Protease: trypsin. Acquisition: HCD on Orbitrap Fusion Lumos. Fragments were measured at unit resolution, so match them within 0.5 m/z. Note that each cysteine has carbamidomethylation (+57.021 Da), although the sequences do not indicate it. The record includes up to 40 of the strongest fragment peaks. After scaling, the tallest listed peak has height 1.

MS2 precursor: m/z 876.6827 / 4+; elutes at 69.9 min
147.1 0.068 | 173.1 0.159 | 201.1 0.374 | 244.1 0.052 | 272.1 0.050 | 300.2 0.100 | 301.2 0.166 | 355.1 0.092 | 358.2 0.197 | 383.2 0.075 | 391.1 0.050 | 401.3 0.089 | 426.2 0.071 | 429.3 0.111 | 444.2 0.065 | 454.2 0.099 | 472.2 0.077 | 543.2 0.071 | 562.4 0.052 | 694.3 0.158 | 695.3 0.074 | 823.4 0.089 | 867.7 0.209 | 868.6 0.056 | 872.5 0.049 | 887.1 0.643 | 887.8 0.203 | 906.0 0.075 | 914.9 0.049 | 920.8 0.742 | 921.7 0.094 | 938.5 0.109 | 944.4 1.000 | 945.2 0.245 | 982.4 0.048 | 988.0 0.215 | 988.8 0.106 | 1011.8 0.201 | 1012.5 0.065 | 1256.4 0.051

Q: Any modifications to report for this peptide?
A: The answer is no.

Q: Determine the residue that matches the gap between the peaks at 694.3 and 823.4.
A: Gap of 129.1 observed, consistent with residue mass 129.0 for glutamate (E).

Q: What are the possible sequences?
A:
* AEVTAAMATPARPGTTEDATERPLQDEPPAAGPGK (firm, 99%)

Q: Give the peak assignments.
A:
147.1  y1
173.1  a2
201.1  b2
272.1  a3
300.2  b3
301.2  y3
358.2  y4
383.2  b4-H2O
401.3  b4
429.3  y5
444.2  a5
454.2  b5-H2O
472.2  b5
543.2  b6
694.3  y8
695.3  y8 isotope
823.4  y9
867.7  y17++
872.5  p-H2O++++
887.1  y26+++
920.8  y27+++
938.5  y10
944.4  y28+++
988.0  y29+++
1011.8  y30+++

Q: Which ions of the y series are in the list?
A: y1, y3, y4, y5, y8, y9, y10, y17, y26, y27, y28, y29 and y30.

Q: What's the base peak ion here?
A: The identity of the m/z 944.4 peak is y28+++: the last 28 residues (ATPARPGTTEDATERPLQDEPPAAGPGK), charge 3+.

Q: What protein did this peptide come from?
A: Zinc finger CCHC domain-containing protein 3 (Zcchc3, Q8BPK2), residues 125 to 159.